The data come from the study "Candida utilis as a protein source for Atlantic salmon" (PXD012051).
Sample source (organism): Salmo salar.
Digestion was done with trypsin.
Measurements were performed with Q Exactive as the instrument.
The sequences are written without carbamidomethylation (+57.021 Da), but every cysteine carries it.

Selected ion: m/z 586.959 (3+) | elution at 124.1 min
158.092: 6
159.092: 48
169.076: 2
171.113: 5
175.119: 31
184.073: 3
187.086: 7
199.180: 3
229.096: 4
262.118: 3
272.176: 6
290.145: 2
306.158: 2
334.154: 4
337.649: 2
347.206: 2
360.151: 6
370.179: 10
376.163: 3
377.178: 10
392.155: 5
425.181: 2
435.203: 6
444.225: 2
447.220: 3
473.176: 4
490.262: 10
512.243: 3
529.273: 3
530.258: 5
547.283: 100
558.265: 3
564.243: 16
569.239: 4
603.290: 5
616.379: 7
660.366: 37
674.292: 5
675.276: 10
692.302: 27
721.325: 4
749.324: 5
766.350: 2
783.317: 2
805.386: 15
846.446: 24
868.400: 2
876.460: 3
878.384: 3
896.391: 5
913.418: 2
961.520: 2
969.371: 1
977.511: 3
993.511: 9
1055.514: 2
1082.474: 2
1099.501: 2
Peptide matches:
1. IGGFNNYFWIGLSDR (prob. 99%)
Mods: none | Formula: C83H115N21O22 | Calculated mass: 1757.8526 Da | Order taken from the database: I1-G2, G3-N6
Marked peaks: y1 (175.119) | y2 (290.145) | y3 (377.178) | y4 (490.262) | y5 (547.283) | y6 (660.366) | y7 (846.446) | y8 (993.511) | b2 (171.113) | b6 (603.290) | b7 (766.350) | b8 (913.418) | b9 (1099.501) | y1-NH3 (158.092) | y3-NH3 (360.151) | y5-H2O (529.273) | y5-NH3 (530.258) | b7-NH3 (749.324) | b8-NH3 (896.391) | b9-NH3 (1082.474) | int. FN (262.118) | int. FW-CO (306.158) | int. FW (334.154) | int. FNN (376.163) | int. NNY (392.155) | int. NYF (425.181) | Imm-W (159.092)